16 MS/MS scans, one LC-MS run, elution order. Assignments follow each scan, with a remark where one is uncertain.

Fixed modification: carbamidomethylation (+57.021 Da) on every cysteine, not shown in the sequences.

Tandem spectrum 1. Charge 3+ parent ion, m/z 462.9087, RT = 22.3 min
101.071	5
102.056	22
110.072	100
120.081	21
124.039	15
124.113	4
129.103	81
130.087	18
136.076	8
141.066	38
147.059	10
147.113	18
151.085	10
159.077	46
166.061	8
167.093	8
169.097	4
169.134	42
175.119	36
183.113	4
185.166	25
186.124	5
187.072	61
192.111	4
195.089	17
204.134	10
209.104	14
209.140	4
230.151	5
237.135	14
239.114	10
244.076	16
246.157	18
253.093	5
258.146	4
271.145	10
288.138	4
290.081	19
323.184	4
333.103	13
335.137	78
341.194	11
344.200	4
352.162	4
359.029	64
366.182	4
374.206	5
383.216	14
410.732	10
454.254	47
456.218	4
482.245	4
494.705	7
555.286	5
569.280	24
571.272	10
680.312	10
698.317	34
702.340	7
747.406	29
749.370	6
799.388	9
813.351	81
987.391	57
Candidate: THVLHPASMTHR
Chance of being right: 90%
Other possibilities: none
Formula: C59H95N21O16S
Calculated monoisotopic mass: 1385.6986 Da
Bonds covered: 4 of 11
Source protein: Cys/Met metabolism PLP-dependent enzyme (Modular protein) (FUT82_05550, A0A0B7GZS7)
Fragment annotation:
mz,ion
110.072,imm. H
175.119,y1+
239.114,b2+
799.388,y7+
702.340,y6+
Looks chimeric with: TKVHM(ox)NVGTIGHVDHGK, charge 4, m/z 462.24; its peaks: y1+ 147.113, y2+ 204.134, b2+ 230.151, y3+ 341.194, y4+ 456.218, y5+ 555.286, y7+ 749.370

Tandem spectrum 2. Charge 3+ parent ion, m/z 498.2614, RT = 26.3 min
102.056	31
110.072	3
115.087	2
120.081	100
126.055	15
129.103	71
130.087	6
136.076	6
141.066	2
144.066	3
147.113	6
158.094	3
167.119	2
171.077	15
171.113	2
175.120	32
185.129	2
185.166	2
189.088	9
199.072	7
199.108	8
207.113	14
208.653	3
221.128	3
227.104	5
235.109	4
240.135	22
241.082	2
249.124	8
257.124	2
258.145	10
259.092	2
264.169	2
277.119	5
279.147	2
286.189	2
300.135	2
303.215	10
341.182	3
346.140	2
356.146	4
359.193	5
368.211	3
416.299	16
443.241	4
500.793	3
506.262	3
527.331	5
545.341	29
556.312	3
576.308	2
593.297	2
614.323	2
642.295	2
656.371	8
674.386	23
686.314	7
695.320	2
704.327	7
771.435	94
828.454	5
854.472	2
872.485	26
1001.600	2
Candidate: ESFEKTPEELKR
Chance of being right: 99%
Other possibilities: none
Formula: C65H105N17O23
Calculated monoisotopic mass: 1491.7569 Da
Bonds covered: 8 of 11
Source protein: Transketolase (tkt, A0A0B7GWP7)
Fragment annotation:
mz,ion
120.081,imm. F
771.435,y6+
175.120,y1+
102.056,a1+
545.341,y4+
872.485,y7+
674.386,y5+
240.135,internal-EK-H2O
416.299,y3+
207.113,internal-SF-CO
258.145,internal-EK
303.215,y2+
189.088,a2+
199.108,internal-TP
249.124,internal-FE-CO
656.371,y5-H2O+
704.327,b6-H2O+
199.072,b2-H2O+
227.104,internal-PE
359.193,internal-EKT
527.331,y4-H2O+
277.119,internal-FE
356.146,internal-PEE
235.109,internal-SF
158.094,y1-NH3+
500.793,y8++
341.182,internal-EKT-H2O
208.653,y3++
506.262,internal-FEKT
556.312,y9-H2O++
854.472,y7-H2O+
346.140,b3-H2O+
171.113,internal-TP-CO
286.189,y2-NH3+
264.169,y4-H2O++
241.082,internal-EE-H2O
259.092,internal-EE

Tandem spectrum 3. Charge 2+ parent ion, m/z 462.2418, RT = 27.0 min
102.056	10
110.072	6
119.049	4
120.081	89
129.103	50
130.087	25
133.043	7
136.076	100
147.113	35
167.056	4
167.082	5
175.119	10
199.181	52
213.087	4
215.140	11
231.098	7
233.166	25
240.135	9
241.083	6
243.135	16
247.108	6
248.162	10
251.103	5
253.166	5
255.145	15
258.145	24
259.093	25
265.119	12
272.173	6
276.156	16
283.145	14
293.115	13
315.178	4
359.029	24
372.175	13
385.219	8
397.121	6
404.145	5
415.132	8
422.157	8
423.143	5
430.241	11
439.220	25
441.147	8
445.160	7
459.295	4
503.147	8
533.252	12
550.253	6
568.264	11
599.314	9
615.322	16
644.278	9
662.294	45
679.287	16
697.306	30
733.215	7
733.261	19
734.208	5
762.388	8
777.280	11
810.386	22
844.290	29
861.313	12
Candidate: IIEEYEK
Chance of being right: 99%
Other possibilities: none
Formula: C42H66N8O15
Calculated monoisotopic mass: 922.4648 Da
Bonds covered: 6 of 6
Fragment annotation:
mz,ion
136.076,imm. Y
199.181,a2+
129.103,y1-H2O+
147.113,y1+
697.306,y5+
439.220,y3+
130.087,y1-NH3+
258.145,y2-H2O+
810.386,y6+
276.156,y2+
679.287,y5-H2O+
372.175,internal-IEE
568.264,y4+
102.056,imm. E
422.157,internal-EEY
550.253,y4-H2O+
404.145,internal-EEY-H2O

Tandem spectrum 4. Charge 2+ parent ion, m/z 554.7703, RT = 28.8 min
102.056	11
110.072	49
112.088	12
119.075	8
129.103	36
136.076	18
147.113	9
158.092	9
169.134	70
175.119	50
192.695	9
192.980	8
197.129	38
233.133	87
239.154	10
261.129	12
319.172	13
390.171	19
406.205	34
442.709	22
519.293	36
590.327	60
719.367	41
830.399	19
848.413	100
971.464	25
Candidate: M(ox)LEEAISSGR
Chance of being right: 99%
Other possibilities: none
Formula: C44H77N13O18S
Calculated monoisotopic mass: 1107.5230 Da
Bonds covered: 7 of 9
Source protein: thymidine phosphorylase (FUT82_12420, A0AAE6IV10)
Fragment annotation:
mz,ion
848.413,y8+
233.133,a2+
590.327,y6+
175.119,y1+
719.367,y7+
197.129,b2-CH4SO+
519.293,y5+
406.205,y4+
390.171,b3+
830.399,y8-H2O+
319.172,y3+
261.129,b2+
112.088,imm. R-NH3
102.056,imm. E
158.092,y1-NH3+

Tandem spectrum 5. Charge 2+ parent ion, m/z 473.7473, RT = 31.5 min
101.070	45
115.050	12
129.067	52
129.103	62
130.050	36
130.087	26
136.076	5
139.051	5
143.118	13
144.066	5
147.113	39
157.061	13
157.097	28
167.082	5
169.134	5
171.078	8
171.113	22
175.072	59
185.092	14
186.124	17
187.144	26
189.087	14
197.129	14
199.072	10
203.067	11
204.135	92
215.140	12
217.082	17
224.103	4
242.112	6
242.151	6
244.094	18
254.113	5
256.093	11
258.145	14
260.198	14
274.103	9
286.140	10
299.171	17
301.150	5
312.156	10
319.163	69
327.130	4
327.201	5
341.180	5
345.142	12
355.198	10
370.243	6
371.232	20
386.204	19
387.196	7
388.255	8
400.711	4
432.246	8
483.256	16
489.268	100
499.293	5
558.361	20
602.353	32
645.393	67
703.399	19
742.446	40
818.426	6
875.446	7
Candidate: AGDTLGLDGK
Chance of being right: 99%
Other possibilities: none
Formula: C39H67N11O16
Calculated monoisotopic mass: 945.4767 Da
Bonds covered: 9 of 9
Source protein: Aminopeptidase P family protein (FUT82_13130, A0A0B7GR24)
Fragment annotation:
mz,ion
489.268,y5+
204.135,y2+
319.163,y3+
129.103,y1-H2O+
129.067,b2+
101.070,a2+
147.113,y1+
602.353,y6+
187.144,internal-TL-CO
130.087,y1-NH3+
171.113,internal-LG
703.399,y7+
244.094,b3+
186.124,y2-H2O+
217.082,internal-DT
189.087,internal-DT-CO
197.129,internal-TL-H2O
143.118,internal-LG-CO
345.142,b4+
215.140,internal-TL
256.093,internal-GDT-H2O
199.072,internal-DT-H2O
286.140,internal-GLD
274.103,internal-GDT
432.246,y4+
875.446,y9+
818.426,y8+
301.150,y3-H2O+
400.711,y8-H2O++
327.130,b4-H2O+
Looks chimeric with: DSPSGIQIK, charge 2, m/z 472.76; its peaks: b2+ 203.067, y2+ 260.198, y3+ 388.255, y5+ 558.361, y6+ 645.393, y7+ 742.446

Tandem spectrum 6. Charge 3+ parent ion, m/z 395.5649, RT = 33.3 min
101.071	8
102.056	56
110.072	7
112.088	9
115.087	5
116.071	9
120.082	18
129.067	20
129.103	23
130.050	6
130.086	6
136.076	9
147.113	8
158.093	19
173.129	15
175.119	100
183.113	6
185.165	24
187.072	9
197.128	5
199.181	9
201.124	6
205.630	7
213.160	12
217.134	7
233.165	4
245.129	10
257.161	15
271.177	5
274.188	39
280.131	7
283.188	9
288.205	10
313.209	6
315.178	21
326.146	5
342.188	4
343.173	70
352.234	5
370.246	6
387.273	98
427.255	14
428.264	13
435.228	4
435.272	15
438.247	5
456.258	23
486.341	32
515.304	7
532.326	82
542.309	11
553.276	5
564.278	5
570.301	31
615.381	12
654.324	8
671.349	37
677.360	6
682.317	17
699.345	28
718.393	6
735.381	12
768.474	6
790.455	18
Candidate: RGEINEVLVR
Chance of being right: 99%
Other possibilities: none
Formula: C50H89N17O16
Calculated monoisotopic mass: 1183.6673 Da
Bonds covered: 7 of 9
Fragment annotation:
mz,ion
175.119,y1+
387.273,y3+
343.173,b3+
102.056,imm. E
274.188,y2+
671.349,a6+
486.341,y4+
570.301,b5+
699.345,b6+
185.165,internal-VL-CO
456.258,b4+
315.178,a3+
158.093,y1-NH3+
682.317,b6-NH3+
257.161,y2-NH3+
428.264,a4+
213.160,internal-VL
615.381,y5+
542.309,a5+
112.088,imm. R-NH3
187.072,internal-GE
370.246,y3-NH3+
326.146,b3-NH3+
553.276,b5-NH3+
438.247,b4-H2O+

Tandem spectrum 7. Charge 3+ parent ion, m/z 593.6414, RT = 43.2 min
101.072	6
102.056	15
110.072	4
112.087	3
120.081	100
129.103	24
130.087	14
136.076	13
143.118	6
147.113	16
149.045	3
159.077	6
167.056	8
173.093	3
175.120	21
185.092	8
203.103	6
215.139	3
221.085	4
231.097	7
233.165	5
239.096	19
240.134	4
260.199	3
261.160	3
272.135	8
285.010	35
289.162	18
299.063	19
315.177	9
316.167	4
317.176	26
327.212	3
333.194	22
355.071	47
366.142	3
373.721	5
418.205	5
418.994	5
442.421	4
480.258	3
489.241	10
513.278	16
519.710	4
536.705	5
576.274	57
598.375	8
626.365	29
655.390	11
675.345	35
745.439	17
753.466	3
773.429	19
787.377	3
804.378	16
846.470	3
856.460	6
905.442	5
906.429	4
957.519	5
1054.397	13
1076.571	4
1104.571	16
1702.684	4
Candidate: GIRGELFTTEVSAENR
Chance of being right: 99%
Other possibilities: none
Formula: C75H123N23O27
Calculated monoisotopic mass: 1777.8959 Da
Bonds covered: 12 of 15
Source protein: DUF3276 family protein (FUT82_03600, A0A0B7GV56)
Fragment annotation:
mz,ion
120.081,imm. F
576.274,y5+
675.345,y6+
626.365,b6+
175.120,y1+
773.429,b7+
289.162,y2+
745.439,a7+
804.378,y7+
1104.571,b10+
513.278,b5+
102.056,imm. E
489.241,y4+
272.135,y2-NH3+
185.092,internal-TT-H2O
231.097,internal-TE
203.103,internal-TT
159.077,internal-SA
856.460,b8-H2O+
143.118,a2+
418.205,y3+
957.519,b9-H2O+
233.165,internal-LF-CO
905.442,y8+
1076.571,a10+
327.212,b3+
112.087,imm. R-NH3
261.160,internal-LF

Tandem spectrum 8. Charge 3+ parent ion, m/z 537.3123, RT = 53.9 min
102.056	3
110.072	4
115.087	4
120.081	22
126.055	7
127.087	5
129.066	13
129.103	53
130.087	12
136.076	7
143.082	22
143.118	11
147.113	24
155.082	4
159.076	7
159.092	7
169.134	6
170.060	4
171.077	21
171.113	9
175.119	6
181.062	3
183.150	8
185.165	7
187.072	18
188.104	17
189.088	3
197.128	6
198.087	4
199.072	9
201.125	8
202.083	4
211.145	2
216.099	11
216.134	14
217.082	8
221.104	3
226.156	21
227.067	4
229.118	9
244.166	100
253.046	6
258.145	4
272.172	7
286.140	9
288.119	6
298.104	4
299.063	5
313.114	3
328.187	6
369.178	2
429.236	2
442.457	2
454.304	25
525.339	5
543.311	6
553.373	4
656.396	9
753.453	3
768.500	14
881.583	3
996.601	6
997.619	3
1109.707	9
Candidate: NTDAVLDISKVPIPK
Chance of being right: 99%
Other possibilities: none
Formula: C72H124N18O23
Calculated monoisotopic mass: 1608.9087 Da
Bonds covered: 9 of 14
Source protein: Phosphoribosylformylglycinamidine cyclo-ligase (purM, A0A0B7GSA3)
Fragment annotation:
mz,ion
244.166,y2+
129.103,y1-H2O+
454.304,y4+
147.113,y1+
226.156,y2-H2O+
188.104,a2+
768.500,y7+
130.087,y1-NH3+
216.099,b2+
286.140,internal-DAV
199.072,b2-NH3+
1109.707,y10+
328.187,internal-VLD
288.119,internal-TDA
996.601,y9+
198.087,b2-H2O+
553.373,y5+
881.583,y8+
313.114,b3-H2O+
429.236,internal-LDIS

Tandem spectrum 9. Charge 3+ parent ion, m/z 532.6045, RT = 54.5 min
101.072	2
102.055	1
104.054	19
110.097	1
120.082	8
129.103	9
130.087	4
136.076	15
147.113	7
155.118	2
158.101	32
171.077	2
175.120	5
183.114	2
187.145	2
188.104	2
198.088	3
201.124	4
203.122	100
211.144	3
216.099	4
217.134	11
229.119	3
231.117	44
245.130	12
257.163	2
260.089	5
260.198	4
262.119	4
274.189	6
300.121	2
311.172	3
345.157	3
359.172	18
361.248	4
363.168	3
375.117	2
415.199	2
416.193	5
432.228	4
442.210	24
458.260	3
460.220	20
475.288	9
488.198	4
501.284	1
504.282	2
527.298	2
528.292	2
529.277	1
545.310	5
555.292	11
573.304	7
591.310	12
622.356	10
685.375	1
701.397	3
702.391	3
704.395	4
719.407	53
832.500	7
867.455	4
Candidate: LDSGDIQYLSTEVR
Chance of being right: 90%
Other possibilities: none
Formula: C68H110N18O26
Calculated monoisotopic mass: 1594.7839 Da
Bonds covered: 8 of 13
Source protein: Nicotinate phosphoribosyltransferase (pncB, A0A0B7H075)
Fragment annotation:
mz,ion
136.076,imm. Y
591.310,y5+
573.304,y5-H2O+
274.189,y2+
175.120,y1+
201.124,a2+
488.198,b5+
867.455,y7+
704.395,y6+
229.119,b2+
504.282,y4+
101.072,imm. Q
257.163,y2-NH3+
102.055,imm. E
Looks chimeric with: MVIPFNTIK, charge 2, m/z 531.81; its peaks: y1+ 147.113, b2+ 231.117, y2+ 260.198, y3+ 361.248, y4+ 475.288, y5+ 622.356, y6+ 719.407, y7+ 832.500

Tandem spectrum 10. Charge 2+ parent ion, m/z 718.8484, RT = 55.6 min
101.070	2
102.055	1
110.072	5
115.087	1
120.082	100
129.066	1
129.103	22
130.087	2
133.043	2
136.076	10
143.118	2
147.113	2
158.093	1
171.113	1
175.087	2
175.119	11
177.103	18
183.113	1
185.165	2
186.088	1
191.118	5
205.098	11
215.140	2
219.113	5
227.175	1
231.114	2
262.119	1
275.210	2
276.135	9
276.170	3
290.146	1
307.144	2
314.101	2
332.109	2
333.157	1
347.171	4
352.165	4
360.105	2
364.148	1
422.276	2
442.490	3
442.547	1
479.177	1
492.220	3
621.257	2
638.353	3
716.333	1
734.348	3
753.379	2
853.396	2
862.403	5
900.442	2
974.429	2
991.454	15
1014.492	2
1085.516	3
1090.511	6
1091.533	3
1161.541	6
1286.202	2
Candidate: GFFANFDTDFKK
Chance of being right: 99%
Other possibilities: none
Formula: C69H93N15O19
Calculated monoisotopic mass: 1435.6772 Da
Bonds covered: 9 of 11
Fragment annotation:
mz,ion
120.082,imm. F
129.103,y1-H2O+
177.103,a2+
205.098,b2+
191.118,internal-FA-CO
219.113,internal-FA
352.165,b3+
638.353,y5+
276.170,internal-FK
130.087,y1-NH3+
275.210,y2+
1014.492,y8+
422.276,y3+
900.442,y7+
332.109,internal-DTD
314.101,internal-DTD-H2O
753.379,y6+
147.113,y1+
333.157,internal-FAN
158.093,internal-AN-CO
262.119,internal-NF
479.177,internal-FDTD
186.088,internal-AN
364.148,internal-FDT

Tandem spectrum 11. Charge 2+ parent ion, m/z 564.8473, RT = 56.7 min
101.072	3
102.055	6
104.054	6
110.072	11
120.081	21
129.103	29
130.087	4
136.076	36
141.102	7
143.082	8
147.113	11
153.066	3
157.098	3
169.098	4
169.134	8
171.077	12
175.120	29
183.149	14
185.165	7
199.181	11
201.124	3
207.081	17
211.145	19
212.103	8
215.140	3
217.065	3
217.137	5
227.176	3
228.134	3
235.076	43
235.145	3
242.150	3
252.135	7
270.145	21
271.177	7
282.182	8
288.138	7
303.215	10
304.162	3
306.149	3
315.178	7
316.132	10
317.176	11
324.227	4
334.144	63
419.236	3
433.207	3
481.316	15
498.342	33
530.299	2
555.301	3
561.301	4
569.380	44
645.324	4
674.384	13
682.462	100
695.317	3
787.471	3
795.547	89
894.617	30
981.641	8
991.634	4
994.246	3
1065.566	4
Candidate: M(ox)SVILAPLIR
Chance of being right: 99%
Other possibilities: none
Formula: C51H93N13O13S
Calculated monoisotopic mass: 1127.6737 Da
Bonds covered: 7 of 9
Source protein: Citrate lyase alpha chain (citF, A0AAE6IU37)
Fragment annotation:
mz,ion
682.462,y6+
795.547,y7+
334.144,b3+
569.380,y5+
235.076,b2+
498.342,y4+
894.617,y8+
175.120,y1+
270.145,b3-CH4SO+
211.145,internal-PL
207.081,a2+
481.316,y4-NH3+
183.149,internal-PL-CO
171.077,b2-CH4SO+
199.181,internal-IL-CO
316.132,b3-H2O+
981.641,y9+
282.182,internal-LAP
271.177,y2-NH3+
141.102,internal-AP-CO
104.054,imm. M
324.227,internal-PLI
169.098,internal-AP
227.176,internal-IL
217.065,b2-H2O+
306.149,a3+

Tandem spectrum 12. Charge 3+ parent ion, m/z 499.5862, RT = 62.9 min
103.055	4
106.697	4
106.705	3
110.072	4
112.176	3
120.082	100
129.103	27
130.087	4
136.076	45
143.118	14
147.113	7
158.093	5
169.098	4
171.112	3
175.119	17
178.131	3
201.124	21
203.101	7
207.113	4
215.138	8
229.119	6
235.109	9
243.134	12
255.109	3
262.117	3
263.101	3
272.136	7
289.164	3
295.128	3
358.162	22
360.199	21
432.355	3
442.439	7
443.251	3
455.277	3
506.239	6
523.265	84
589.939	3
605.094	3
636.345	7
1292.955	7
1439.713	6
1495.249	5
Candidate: LEDIENFIYANR
Chance of being right: 99%
Other possibilities: none
Formula: C67H101N17O22
Calculated monoisotopic mass: 1495.7307 Da
Bonds covered: 7 of 11
Fragment annotation:
mz,ion
120.082,imm. F
523.265,y4+
136.076,imm. Y
358.162,b3+
201.124,internal-DI-CO
360.199,y3+
175.119,y1+
243.134,b2+
235.109,internal-YA
215.138,a2+
636.345,y5+
272.136,y2-NH3+
506.239,y4-NH3+
229.119,internal-DI
158.093,y1-NH3+
207.113,internal-YA-CO
289.164,y2+
262.117,internal-NF

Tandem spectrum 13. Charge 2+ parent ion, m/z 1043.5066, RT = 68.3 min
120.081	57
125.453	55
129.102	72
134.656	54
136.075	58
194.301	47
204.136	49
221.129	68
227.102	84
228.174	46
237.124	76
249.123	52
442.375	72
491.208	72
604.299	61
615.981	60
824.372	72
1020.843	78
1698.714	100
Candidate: TYPENSLASTVVGYLGDDGK
Chance of being right: 60%
Other possibilities: none
Fragment annotation:
mz,ion
237.124,a2+
129.102,y1-H2O+
824.372,y8+
491.208,b4+
604.299,y6+
136.075,imm. Y
204.136,y2+

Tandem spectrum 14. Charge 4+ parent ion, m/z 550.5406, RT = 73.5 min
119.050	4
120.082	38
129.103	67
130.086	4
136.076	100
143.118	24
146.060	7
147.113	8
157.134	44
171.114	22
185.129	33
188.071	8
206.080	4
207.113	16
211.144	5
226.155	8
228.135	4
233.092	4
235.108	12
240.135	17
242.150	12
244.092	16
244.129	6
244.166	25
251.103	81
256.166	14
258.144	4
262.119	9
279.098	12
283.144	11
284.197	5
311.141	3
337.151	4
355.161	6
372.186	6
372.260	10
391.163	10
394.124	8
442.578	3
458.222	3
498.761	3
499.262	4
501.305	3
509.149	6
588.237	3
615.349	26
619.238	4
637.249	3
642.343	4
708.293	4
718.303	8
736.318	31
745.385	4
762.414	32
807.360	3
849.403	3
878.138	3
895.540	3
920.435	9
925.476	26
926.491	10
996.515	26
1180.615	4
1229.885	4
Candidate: DYDDKVIAVALAYFNEKPK
Chance of being right: 99%
Other possibilities: none
Formula: C102H155N23O31
Calculated monoisotopic mass: 2198.1259 Da
Bonds covered: 15 of 18
Source protein: DUF4105 domain-containing protein (TPHV1_310011, A0A0B7GXR2)
Fragment annotation:
mz,ion
136.076,imm. Y
251.103,a2+
129.103,y1-H2O+
157.134,internal-IA-CO
120.082,imm. F
185.129,internal-IA
762.414,y6+
736.318,b6+
925.476,y7+
615.349,y5+
996.515,y8+
244.166,y2+
143.118,internal-AV-CO
171.114,internal-AV
240.135,internal-EK-H2O
244.092,internal-NE
207.113,internal-AY-CO
256.166,internal-ALA
279.098,b2+
242.150,y4-H2O++
235.108,internal-AY
283.144,internal-YF-CO
391.163,internal-FNE
372.260,y3+
920.435,b8+
262.119,internal-FN
718.303,b6-H2O+
226.155,y2-H2O+
394.124,b3+
147.113,y1+
244.129,internal-DK
372.186,internal-NEK
509.149,b4+
284.197,internal-VIA
745.385,y6-NH3+
619.238,b5-H2O+
258.144,internal-EK
130.086,y1-NH3+
849.403,b7+
458.222,internal-DDKV
637.249,b5+
501.305,y4+
498.761,y8++
311.141,internal-YF

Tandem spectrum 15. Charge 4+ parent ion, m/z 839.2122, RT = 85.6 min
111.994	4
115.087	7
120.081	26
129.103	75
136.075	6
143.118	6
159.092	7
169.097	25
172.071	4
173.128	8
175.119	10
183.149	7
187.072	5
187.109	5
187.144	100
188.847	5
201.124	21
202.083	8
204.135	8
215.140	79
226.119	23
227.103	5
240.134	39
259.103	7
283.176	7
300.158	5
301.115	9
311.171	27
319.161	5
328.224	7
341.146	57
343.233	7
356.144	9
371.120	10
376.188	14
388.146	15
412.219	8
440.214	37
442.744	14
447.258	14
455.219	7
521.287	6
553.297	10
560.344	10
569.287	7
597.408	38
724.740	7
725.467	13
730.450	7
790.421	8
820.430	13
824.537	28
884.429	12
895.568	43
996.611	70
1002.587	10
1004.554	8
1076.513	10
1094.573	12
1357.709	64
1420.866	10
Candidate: TLISNGEIPQDVIFDIKIPEEVLTEIKDGK
Chance of being right: 90%
Other possibilities: none
Formula: C151H249N35O50
Calculated monoisotopic mass: 3352.8018 Da
Bonds covered: 8 of 29
Source protein: Transcription termination/antitermination protein NusG (nusG, A0A0B7GX15)
Fragment annotation:
mz,ion
187.144,a2+
215.140,b2+
129.103,y1-H2O+
1357.709,y12+
341.146,internal-PQD
440.214,internal-PQDV
120.081,imm. F
388.146,internal-SNGE
447.258,y4+
376.188,internal-IFD
1002.587,y9+
560.344,y5+
553.297,internal-PQDVI
301.115,internal-NGE
356.144,internal-PEE
204.135,y2+
328.224,b3+
259.103,internal-SNG
300.158,internal-GEI
319.161,y3+
187.109,y2-NH3+
Looks chimeric with: QGNIIDGWPIPAAAITAVQPLVIR, charge 3, m/z 838.48; its peaks: y1+ 175.119, y5+ 597.408, y6+ 725.467, y7+ 824.537, b8+ 884.429, b10+ 1094.573

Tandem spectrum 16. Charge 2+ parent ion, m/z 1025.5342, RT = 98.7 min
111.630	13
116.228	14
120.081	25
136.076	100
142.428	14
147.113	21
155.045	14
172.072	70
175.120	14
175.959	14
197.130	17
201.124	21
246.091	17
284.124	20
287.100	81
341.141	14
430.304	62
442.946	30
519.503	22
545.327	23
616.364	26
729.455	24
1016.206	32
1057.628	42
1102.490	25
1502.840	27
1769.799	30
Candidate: NGDYTVNMVLDVIADLGIK
Chance of being right: 90%
Other possibilities: none
Formula: C90H148N22O30S
Calculated monoisotopic mass: 2049.0452 Da
Bonds covered: 7 of 18
Source protein: Citrate lyase alpha chain (citF, A0AAE6IU37)
Fragment annotation:
mz,ion
136.076,imm. Y
287.100,b3+
172.072,b2+
430.304,y4+
616.364,y6+
729.455,y7+
545.327,y5+
147.113,y1+
201.124,internal-TV
246.091,internal-NM
155.045,b2-NH3+

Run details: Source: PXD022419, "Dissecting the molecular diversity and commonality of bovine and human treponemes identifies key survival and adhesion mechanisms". Conditions of this sample: material: cell pellet. The proteins underwent trypsin digestion. Run on Q Exactive.